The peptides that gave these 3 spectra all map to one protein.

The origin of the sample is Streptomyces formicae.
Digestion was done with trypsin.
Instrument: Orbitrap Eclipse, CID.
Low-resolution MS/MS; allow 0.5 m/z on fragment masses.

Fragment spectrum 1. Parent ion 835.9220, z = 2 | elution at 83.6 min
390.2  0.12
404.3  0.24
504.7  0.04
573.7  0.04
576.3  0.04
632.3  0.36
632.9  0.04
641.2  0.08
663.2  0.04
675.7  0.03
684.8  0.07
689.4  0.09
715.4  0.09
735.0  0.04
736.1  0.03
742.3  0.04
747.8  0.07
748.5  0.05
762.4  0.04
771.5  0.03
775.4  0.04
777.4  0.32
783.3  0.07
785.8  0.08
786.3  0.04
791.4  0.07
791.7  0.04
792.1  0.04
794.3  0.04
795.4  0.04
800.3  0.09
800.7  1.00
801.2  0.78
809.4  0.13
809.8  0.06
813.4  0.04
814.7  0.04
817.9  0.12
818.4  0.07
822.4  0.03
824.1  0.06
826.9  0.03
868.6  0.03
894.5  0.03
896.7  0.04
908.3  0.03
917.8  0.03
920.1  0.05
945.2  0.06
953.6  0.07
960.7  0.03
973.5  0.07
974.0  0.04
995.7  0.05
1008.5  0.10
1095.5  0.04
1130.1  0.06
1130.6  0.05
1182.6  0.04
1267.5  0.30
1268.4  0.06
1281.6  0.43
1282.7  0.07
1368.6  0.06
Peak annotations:
390.2: y4
576.3: y6
663.2: y7
794.3: y8
908.3: y9
1267.5: y12
404.3: b1
1008.5: b6
1095.5: b7
1182.6: b8
1281.6: b9
1268.4: y12 iso1
1282.7: b9 iso1
Peptide: [TMTpro]-VPDFNMSSVSQGV
Probability: 0.99

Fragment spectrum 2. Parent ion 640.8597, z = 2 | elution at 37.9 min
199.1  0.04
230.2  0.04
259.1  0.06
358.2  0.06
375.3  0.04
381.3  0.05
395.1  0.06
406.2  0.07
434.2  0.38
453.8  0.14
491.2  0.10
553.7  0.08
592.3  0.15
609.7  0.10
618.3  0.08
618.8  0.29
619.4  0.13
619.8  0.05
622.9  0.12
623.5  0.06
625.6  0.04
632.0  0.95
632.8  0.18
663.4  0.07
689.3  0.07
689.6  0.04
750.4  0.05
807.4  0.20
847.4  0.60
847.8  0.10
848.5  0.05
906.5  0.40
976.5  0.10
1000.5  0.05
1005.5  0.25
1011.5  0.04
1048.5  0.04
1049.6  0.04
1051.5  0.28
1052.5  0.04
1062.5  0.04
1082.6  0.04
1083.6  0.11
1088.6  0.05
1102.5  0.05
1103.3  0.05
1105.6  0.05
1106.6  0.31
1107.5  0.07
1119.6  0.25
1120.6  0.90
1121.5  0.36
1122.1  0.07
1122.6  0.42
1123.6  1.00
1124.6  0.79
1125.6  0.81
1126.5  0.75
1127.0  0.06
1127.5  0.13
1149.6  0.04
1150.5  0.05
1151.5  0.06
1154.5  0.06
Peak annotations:
375.3: y3
618.3: y6
847.4: y9
434.2: b1
491.2: b2
592.3: b3
663.4: b4
750.4: b5
807.4: b6
906.5: b7
1005.5: b8
1106.6: b9
259.1: y2-NH3
358.2: y3-NH3
1088.6: b9-H2O
406.2: a1
632.0: precursor-H2O(2+)
1107.5: b9 iso1
Peptide: [TMTpro]-EGTASGVVTR
Probability: 0.99

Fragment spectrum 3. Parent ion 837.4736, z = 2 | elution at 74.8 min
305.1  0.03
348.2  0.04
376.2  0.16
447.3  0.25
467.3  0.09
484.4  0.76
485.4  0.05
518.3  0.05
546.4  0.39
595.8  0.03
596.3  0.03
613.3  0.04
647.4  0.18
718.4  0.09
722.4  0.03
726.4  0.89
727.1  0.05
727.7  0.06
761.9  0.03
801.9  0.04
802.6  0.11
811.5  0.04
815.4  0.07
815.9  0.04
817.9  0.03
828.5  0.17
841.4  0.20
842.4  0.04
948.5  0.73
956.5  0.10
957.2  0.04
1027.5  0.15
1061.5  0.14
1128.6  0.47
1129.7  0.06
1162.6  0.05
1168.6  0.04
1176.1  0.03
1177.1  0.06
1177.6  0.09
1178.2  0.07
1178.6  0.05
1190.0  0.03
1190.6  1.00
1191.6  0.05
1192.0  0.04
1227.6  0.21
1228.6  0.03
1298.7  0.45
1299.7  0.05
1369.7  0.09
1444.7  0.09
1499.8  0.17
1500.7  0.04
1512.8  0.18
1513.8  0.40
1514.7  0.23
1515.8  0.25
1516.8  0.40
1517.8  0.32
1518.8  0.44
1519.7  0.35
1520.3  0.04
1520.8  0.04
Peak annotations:
484.4: y4
613.3: y5
726.4: y6
841.4: y7
956.5: y8
1027.5: y9
1128.6: y10
1227.6: y11
1298.7: y12
376.2: b1
447.3: b2
546.4: b3
647.4: b4
718.4: b5
948.5: b7
1061.5: b8
1190.6: b9
1499.8: b12
467.3: y4-NH3
596.3: y5-NH3
815.4: b6-H2O
348.2: a1
518.3: a3
1162.6: a9
828.5: precursor-H2O(2+)
485.4: y4 iso1
842.4: y7 iso1
1129.7: y10 iso1
1191.6: b9 iso1
1228.6: y11 iso1
1299.7: y12 iso1
1500.7: b12 iso1
Peptide: [TMTpro]-AAVTADDLEPLVR
Probability: 0.99

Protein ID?
TldE/PmbA family protein, Actinobacterial subgroup (KY5_1722, A0A291Q4N7).

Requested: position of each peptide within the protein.
EGTASGVVTR (64-73), AAVTADDLEPLVR (74-86), VPDFNMSSVSQGV (452-464).

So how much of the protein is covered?
8%, that is 36 of 464 residues.